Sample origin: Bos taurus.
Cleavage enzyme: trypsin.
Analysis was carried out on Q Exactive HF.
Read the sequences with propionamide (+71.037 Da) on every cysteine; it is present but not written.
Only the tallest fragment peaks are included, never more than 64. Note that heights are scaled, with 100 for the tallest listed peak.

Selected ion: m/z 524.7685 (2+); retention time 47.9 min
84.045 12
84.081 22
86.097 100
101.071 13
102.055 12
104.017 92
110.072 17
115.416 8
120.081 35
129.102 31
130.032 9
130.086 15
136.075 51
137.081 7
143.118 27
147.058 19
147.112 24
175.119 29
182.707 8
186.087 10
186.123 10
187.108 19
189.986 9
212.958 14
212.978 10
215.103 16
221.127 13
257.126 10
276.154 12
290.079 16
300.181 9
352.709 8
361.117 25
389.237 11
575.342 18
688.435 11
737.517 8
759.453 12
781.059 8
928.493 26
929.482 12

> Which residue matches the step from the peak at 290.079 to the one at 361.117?
The peaks are 71.038 apart, matching alanine (A) with residue mass 71.037.

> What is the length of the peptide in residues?
The peptide is 9 residues long.

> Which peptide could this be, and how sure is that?
CDAISVLEK 0.99

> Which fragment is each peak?
84.045 -> Imm-E-H2O, 84.081 -> Imm-K-NH3, 86.097 -> Imm-L/I, 102.055 -> Imm-E, 129.102 -> y1-H2O, 130.086 -> y1-NH3, 147.058 -> a1, 147.112 -> y1, 276.154 -> y2, 290.079 -> b2, 361.117 -> b3, 389.237 -> y3, 575.342 -> y5, 759.453 -> y7

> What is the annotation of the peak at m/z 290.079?
You are looking at b2 at m/z 290.079, which corresponds to the first 2 residues (CD), charge 1+.

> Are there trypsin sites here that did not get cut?
Zero.

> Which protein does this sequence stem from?
Dynein light intermediate chain (DYNC1LI1, A0AAA9T781), residues 247 to 255.